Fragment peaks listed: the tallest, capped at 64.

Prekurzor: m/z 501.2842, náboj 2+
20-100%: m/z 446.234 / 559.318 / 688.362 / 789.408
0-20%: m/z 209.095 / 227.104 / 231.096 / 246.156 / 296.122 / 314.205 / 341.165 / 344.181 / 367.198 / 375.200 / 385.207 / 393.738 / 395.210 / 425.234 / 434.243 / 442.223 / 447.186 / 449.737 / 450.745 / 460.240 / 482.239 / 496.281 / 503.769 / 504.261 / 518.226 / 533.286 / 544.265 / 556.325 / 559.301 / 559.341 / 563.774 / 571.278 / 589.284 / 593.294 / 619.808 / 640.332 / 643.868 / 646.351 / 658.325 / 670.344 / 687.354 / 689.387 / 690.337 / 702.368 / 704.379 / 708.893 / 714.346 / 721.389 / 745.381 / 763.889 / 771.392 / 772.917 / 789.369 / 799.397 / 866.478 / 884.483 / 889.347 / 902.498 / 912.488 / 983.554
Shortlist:
- VLTELAEAR, 99%
Mods: none
Monoisotopic mass: 1000.5553 Da
Precursor error: -1.5 ppm
Bonds covered: 7 of 8
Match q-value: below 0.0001
Protein match: Shikimate kinase (aroK, B8H331)
Protein positions: 158-166
Species: Caulobacter vibrioides
Observed mass: 1000.554 Da
Order taken from the database: A8-R9
Fragment matches:
- internal TE, 231.096
- y2, 246.156
- b3, 314.205
- internal LTE, 344.181
- y3, 375.200
- internal LAEA, 385.207
- y7^2+, 395.210
- b4-H2O, 425.234
- y4, 446.234
- b5, 556.325
- y5, 559.318
- y6-H2O, 670.344
- y6, 688.362
- y7-H2O, 771.392
- y7, 789.408
- y8-H2O, 884.483
- y8, 902.498

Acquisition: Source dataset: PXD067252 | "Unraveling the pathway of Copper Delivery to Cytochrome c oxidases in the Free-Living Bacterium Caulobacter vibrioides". The sample originates from Caulobacter vibrioides NA1000. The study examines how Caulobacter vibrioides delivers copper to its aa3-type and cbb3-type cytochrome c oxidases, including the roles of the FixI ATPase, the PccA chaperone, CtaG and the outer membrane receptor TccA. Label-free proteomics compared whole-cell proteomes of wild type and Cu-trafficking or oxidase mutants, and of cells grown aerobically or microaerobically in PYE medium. Recorded for this sample: strain: NA1000; material: whole cells. Peptides were produced with trypsin as the protease. These spectra were measured on timsTOF Pro.